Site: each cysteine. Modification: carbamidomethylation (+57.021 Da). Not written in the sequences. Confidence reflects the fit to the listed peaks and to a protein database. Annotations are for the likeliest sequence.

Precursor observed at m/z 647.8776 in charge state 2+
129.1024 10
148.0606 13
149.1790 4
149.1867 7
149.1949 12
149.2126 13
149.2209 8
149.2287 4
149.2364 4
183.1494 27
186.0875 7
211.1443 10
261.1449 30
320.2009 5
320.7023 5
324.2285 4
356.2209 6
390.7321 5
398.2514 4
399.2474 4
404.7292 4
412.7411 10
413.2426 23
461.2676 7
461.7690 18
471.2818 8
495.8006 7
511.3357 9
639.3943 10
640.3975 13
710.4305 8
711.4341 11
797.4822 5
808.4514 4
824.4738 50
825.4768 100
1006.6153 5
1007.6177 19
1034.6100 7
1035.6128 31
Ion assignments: y1 at 148.0606 | y2 at 261.1449 | y4 at 471.2818 | b3 at 398.2514 | b4 at 511.3357 | b5 at 639.3943 | b5^2 at 320.2009 | b6 at 710.4305 | b7 at 824.4738 | b7^2 at 412.7411 | b8^2 at 461.2676 | b9 at 1034.6100 | y3-18 at 356.2209 | a9 at 1006.6153 | internal-PIL at 324.2285
First choice: RQLLQANPILE (firm, 99%)
Mods: none
Intensity explained: 33%
Bond coverage: 8 of 10
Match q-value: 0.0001
Measured neutral mass: 1293.741 Da
Stretches of unproven order: R1-L3

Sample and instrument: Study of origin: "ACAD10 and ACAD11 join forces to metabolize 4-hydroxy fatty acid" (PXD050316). Sampled organism(s): Homo sapiens. The study examines how ACAD10 and ACAD11 metabolize 4-hydroxy fatty acids and how ACAD10 is internally cleaved during maturation. This dataset contains proteomic analysis of HA-tagged ACAD10 pulled down from HepG2 cells, used to map the internal cleavage site of ACAD10 by searching with trypsin or GluC (semi-specific) digestion settings. Recorded for this sample: material: cell lysate affinity pull-down; extract: anti-HA pull-down. Digested with Glu-C. The measurements used Orbitrap Fusion Lumos as the mass spectrometer and HCD for fragmentation.